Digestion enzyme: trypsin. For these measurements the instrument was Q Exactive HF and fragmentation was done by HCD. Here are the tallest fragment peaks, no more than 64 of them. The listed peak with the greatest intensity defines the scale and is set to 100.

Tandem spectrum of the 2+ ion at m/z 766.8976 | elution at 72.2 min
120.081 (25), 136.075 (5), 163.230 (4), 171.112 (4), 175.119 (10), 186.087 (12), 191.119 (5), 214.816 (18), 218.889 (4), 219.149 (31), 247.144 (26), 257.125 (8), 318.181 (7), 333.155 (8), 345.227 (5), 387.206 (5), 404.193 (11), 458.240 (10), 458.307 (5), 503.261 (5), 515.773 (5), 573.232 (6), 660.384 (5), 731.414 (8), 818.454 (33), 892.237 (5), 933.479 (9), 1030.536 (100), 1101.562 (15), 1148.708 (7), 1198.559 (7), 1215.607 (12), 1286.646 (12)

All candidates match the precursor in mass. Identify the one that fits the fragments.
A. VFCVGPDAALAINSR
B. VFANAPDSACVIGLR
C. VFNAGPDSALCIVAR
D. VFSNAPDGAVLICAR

B (VFANAPDSACVIGLR). Matched b and y fragment ions: 3 for A, 15 for B, 6 for C and 3 for D.

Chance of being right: 0.99
Annotation:
- 1030.54: y10
- 818.45: y8
- 219.15: a2
- 247.14: b2
- 120.08: Imm-F
- 1101.56: y11
- 1215.61: y12
- 1286.65: y13
- 186.09: int(AN)
- 404.19: int(FANA)
- 458.24: y9-H2O 2+
- 175.12: y1
- 933.48: y9
- 257.13: int(ANA)
- 731.41: y7
- 333.16: int(FAN)
- 318.18: b3
- 573.23: int(PDSACV)
- 660.38: y6
- 345.23: y3
- 515.77: y10 2+
- 503.26: b5
- 387.21: int(ACVI)
- 458.31: y4
- 171.11: int(IG)